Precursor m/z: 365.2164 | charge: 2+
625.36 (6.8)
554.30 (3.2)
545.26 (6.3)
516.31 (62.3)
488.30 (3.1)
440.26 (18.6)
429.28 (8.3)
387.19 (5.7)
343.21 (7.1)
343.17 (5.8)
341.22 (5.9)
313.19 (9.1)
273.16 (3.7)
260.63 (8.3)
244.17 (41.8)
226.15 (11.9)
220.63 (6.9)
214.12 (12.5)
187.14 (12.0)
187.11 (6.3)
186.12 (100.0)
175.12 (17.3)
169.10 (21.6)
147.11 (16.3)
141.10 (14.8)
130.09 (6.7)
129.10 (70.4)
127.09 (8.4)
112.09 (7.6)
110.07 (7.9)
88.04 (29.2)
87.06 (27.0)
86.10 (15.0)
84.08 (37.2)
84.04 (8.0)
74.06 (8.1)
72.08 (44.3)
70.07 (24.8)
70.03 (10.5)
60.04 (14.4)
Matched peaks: [(60.04, "imm(S)"), (70.07, "imm(P)"), (72.08, "imm(V)"), (84.08, "imm(K-NH3)"), (87.06, "a1"), (129.10, "y1-H2O"), (130.09, "y1-NH3"), (147.11, "y1"), (169.10, "int(VS-H2O)"), (186.12, "a2"), (187.11, "int(VS)"), (214.12, "b2"), (226.15, "y2-H2O"), (244.17, "y2"), (273.16, "a3"), (429.28, "y4"), (516.31, "y5")]
Assignment: NVSGKPK
Confidence in the match: 0.98
Modified residues: none
Molecular formula: C31H56N10O10
Calculated mass: 728.4181 Da
Precursor mass error: +0.2 ppm
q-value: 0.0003
Order not fixed by the main ion series: N1-V2, G4-K5

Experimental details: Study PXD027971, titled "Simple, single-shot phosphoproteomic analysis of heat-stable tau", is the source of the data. Species listed for the study: Macaca mulatta and Rattus norvegicus. Recorded for this sample: material: dorsolateral prefrontal cortex; time: 15.5 years of age; age group: young; extract: heat-stable fraction, total lysate (unenriched). Digestion enzyme: trypsin. Acquisition instrument: Q Exactive.